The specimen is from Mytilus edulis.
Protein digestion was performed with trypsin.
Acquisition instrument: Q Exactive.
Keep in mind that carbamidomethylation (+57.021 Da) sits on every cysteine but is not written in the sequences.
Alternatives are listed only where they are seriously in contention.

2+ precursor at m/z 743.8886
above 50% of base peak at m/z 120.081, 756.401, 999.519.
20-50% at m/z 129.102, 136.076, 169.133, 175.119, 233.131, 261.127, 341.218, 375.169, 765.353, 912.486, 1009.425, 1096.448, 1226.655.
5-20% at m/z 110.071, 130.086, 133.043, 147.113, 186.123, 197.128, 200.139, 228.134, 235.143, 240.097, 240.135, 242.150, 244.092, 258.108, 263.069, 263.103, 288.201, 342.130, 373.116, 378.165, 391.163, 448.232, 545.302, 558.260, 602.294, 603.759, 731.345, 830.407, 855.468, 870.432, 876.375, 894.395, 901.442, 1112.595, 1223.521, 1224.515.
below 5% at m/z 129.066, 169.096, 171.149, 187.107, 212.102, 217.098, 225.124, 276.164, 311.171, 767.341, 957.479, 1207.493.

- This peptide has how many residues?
  14 amino acid residues.

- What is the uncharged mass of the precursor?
  1485.763 Da, where the mass equals 2 times (m/z − 1.00728).

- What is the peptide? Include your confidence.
  #1 M[Oxidation]INISGVPNPTATR [very high]

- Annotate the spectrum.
  y1 = 175.119; b2-CH4SO = 197.128; internal IN-CO = 200.139; internal PN = 212.102; internal IN = 228.134; a2 = 233.131; b2 = 261.127; y2 = 276.164; b3-CH4SO = 311.171; internal INI = 341.218; b3 = 375.169; y9-NH3++ = 448.232; y5 = 545.302; b5-NH3 = 558.260; y7 = 756.401; y8 = 855.468; y9 = 912.486; y10 = 999.519; y11 = 1112.595; y12 = 1226.655